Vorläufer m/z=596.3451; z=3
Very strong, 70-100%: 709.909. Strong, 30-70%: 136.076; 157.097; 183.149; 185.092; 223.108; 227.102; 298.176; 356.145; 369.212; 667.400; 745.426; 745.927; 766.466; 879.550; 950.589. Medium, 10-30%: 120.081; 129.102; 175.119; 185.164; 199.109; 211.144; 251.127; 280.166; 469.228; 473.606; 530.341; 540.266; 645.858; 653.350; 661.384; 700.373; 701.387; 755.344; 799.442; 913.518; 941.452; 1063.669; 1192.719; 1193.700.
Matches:
* SPIAPEELALVHNLRK [99%]
Modified residues: none
Formula: C80H135N23O23
Stretches of unproven order: S1-P2, N13-K16
Peaks accounted for: 129.102: y_1-H2O, 157.097: a_2, 183.149: int. PI-CO, 185.092: b_2, 199.109: int. PE-CO, 211.144: int. PI, 227.102: int. PE, 280.166: b_3-H2O, 298.176: b_3, 356.145: int. PEE, 369.212: b_4, 469.228: int. PEEL, 530.341: y_4, 540.266: int. PEELA, 653.350: int. PEELAL, 661.384: y_11++, 667.400: y_5, 709.909: y_12++, 745.426: y_13++, 745.927: y_13++ M+1, 766.466: y_6, 879.550: y_7, 950.589: y_8, 1063.669: y_9, 1192.719: y_10

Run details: In terms of species, the sample is from Homo sapiens. Protease used: trypsin. Instrument = Orbitrap Exploris 480; fragmentation = HCD.